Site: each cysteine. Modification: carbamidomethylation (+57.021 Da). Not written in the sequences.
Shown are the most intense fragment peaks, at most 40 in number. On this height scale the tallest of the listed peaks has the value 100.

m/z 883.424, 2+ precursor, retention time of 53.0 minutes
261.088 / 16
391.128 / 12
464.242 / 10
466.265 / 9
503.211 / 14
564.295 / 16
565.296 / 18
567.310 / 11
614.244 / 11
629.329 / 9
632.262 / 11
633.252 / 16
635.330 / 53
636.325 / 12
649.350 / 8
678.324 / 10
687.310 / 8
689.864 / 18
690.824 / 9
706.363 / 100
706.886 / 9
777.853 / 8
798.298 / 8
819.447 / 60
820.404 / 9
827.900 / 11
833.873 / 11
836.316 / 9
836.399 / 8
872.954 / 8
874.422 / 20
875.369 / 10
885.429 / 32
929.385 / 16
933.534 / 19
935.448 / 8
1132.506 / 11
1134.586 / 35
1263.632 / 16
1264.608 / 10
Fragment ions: y5 564.295, y6 +A 635.330, y7 +A 706.363, y8 +L 819.447, y11 +SDL 1134.586, y12 +E 1263.632, b2 +EM 261.088, b4 +EI 503.211, b5 +E 632.262, b5-H2O 614.244, b8-H2O 929.385, prec-H2O 2+ 874.422
Leading candidate: EMEIESDLLAATNTTK
Confidence: very likely, 90%
PTMs: none
Elemental formula: C73H124N18O30S
Calculated monoisotopic mass: 1764.8451 Da
Intensity explained: 53%
Backbone bonds with an ion: 7 of 15
Stretches of unproven order: E1-M2, E3-I4, S6-L8, T12-K16

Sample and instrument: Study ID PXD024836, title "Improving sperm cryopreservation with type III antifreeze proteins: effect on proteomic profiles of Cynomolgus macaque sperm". Experimental condition: organism: Macaca fascicularis; material: sperm. The digest was prepared with trypsin. These spectra were measured on timsTOF Pro.